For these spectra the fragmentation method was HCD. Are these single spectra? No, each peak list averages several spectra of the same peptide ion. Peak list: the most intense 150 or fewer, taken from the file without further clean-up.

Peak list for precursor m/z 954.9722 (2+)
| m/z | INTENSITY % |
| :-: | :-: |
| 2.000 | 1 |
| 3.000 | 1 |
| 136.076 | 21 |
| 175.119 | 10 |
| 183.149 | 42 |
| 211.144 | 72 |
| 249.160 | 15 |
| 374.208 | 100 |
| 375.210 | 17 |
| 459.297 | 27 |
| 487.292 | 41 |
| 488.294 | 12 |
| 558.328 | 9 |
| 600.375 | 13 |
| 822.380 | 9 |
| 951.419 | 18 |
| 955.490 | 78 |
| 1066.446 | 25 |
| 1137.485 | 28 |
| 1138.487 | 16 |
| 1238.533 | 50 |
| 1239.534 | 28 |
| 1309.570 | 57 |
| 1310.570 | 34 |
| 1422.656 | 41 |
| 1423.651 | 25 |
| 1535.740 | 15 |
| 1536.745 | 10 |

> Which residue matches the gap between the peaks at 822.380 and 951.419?
The observed gap, 129.039, agrees with the residue mass of glutamate (E), 129.043.

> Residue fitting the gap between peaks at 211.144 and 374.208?
Taking the difference yields 163.064, in agreement with tyrosine (Y), residue mass 163.063.

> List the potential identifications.
PLYILATADEETSMAGAR
ID confidence: 99%
Not ruled out: -

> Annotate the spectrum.
y1 = 175.119 | y8 = 822.380 | y9 = 951.419 | y10 = 1066.446 | y11 = 1137.485 | y12 = 1238.533 | y13 = 1309.570 | y14 = 1422.656 | b2 = 211.144 | b3 = 374.208 | b4 = 487.292 | b5 = 600.375 | b14 = 1535.740 | a2 = 183.149 | a4 = 459.297 | immonium Y = 136.076 | b3 isotope = 375.210 | b4 isotope = 488.294 | y11 isotope = 1138.487 | y12 isotope = 1239.534 | y13 isotope = 1310.570 | y14 isotope = 1423.651 | b14 isotope = 1536.745

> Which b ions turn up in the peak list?
b2, b3, b4, b5 and b14.